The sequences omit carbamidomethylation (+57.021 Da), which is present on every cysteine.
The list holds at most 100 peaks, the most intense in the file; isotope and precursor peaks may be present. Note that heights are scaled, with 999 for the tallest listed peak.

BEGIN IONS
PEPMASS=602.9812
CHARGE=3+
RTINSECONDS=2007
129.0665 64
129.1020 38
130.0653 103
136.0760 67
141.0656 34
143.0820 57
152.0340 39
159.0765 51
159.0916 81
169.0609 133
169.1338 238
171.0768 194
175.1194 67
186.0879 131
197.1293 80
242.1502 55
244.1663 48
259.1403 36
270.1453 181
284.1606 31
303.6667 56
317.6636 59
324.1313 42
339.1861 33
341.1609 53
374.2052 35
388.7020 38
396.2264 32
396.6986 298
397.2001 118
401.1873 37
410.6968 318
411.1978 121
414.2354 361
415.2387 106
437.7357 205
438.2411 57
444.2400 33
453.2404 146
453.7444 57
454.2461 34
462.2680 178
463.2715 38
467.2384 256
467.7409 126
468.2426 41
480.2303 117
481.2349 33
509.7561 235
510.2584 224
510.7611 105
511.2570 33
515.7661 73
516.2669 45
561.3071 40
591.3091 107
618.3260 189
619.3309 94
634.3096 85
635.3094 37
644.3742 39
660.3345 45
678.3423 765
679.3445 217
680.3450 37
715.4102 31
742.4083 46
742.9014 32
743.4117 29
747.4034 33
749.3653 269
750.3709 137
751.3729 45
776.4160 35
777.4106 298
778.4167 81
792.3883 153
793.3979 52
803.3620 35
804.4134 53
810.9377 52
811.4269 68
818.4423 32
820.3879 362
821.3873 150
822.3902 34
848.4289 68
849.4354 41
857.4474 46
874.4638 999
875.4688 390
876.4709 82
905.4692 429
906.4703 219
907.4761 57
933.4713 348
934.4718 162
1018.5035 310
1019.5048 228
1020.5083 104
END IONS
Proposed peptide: DAHRPGWLPVSESVTR (near certain, 99%)
Chemical formula: C79H123N25O24; Calculated monoisotopic mass: 1805.9173 Da; Error: +2.5 ppm; Precursor neutral mass: 1805.922 Da
Fragment assignments:
ion	m/z
y(8)	874.4638
y(6)	678.3423
y(8) M+1	875.4688
b(7)	820.3879
b(8)	933.4713
b(7)^2	410.6968
y(7)	777.4106
b(8)^2	467.2384
internal PV-CO	169.1338
y(6) M+1	679.3445
y(8)^2	437.7357
y(4)	462.2680
b(8) M+1	934.4718
a(7)	792.3883
b(7) M+1	821.3873
b(2)-H2O	169.0609
b(8)^2 M+1	467.7409
b(7)^2 M+1	411.1978
b(4)	480.2303
y(5)	591.3091
b(6)	634.3096
y(8) M+2	876.4709
y(7) M+1	778.4167
imm W	159.0916
internal PV	197.1293
b(9)^2	515.7661
y(1)	175.1194
y(8)^2 M+1	438.2411
internal PGW	341.1609
a(7) M+1	793.3979
y(14)^2	810.9377
a(2)	159.0765
y(13)^2	742.4083
b(9)^2 M+1	516.2669
y(6)-H2O	660.3345
b(3)	324.1313
b(8)^2 M+2	468.2426
y(4) M+1	463.2715
y(6) M+2	680.3450
b(6) M+1	635.3094
y(2)-NH3	259.1403
b(7)-NH3	803.3620
b(7) M+2	822.3902
internal PGWL	454.2461
b(4) M+1	481.2349
internal PVS	284.1606

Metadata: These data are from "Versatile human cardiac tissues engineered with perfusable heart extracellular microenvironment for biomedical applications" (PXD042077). The material is from Sus scrofa domesticus. Digestion enzyme: trypsin. The measurements used Q Exactive HF as the mass spectrometer and HCD for fragmentation.